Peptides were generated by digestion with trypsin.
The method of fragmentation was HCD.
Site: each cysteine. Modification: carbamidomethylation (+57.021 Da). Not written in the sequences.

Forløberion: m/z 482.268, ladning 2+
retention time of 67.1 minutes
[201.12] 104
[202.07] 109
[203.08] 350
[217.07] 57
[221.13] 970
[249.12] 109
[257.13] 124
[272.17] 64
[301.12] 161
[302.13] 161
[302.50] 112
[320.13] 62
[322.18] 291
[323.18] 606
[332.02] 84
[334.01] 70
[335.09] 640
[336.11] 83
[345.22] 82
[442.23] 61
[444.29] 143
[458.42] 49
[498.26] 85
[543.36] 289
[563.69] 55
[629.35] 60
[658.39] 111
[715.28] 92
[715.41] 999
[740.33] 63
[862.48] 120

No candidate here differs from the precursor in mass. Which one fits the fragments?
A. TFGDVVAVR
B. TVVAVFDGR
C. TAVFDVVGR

Final answer: A, TFGDVVAVR.

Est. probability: 99%
Peak identities: 345.22: y3 | 444.29: y4 | 543.36: y5 | 658.39: y6 | 715.41: y7 | 862.48: y8 | 249.12: b2 | 221.13: a2 | 320.13: int FGD